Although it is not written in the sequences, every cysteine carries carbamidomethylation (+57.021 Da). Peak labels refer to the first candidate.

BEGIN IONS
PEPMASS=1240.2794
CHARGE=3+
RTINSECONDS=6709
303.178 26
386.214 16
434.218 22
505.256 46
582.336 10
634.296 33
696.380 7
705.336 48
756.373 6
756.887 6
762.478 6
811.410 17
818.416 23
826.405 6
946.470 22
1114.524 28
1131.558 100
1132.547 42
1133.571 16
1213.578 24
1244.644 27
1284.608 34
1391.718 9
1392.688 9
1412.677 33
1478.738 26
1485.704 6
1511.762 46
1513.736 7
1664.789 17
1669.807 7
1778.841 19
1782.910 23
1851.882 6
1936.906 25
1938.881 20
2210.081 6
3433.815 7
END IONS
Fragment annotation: y2 = 303.178 | y3 = 434.218 | y4 = 505.256 | y5 = 634.296 | y6 = 705.336 | y7 = 818.416 | y8 = 946.470 | y10 = 1131.558 | y11 = 1244.644 | y12 = 1391.718 | y13 = 1478.738 | y15 = 1664.789 | y16 = 1778.841 | y18 = 1936.906 | b4 = 386.214 | b6 = 582.336 | b7 = 696.380 | b8 = 811.410 | b11 = 1114.524 | b12 = 1213.578 | b13 = 1284.608 | b14 = 1412.677 | b15 = 1511.762 | b15^2+ = 756.373 | b17 = 1669.807 | b18 = 1782.910 | b17-H2O^2+ = 826.405
Call: SAARPVNDSSEVAQVGTISANGESFIGQQIAEAMQR (near certain)
Molecular formula: C154H252N48O57S; Calculated mass: 3717.8017 Da; Mass error: +4.0 ppm; Share of listed intensity explained: 84%; Backbone bonds with an ion: 24 of 35; Neutral mass: 3717.816 Da

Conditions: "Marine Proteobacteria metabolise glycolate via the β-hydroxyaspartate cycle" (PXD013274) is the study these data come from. Sample source (organism): Paracoccus denitrificans PD1222. Recorded for this sample: strain: PD1222; material: cells; time: mid-exponential phase; extract: SDS lysate, tryptic peptides (SP3). Digestion: trypsin. Spectra from Q Exactive.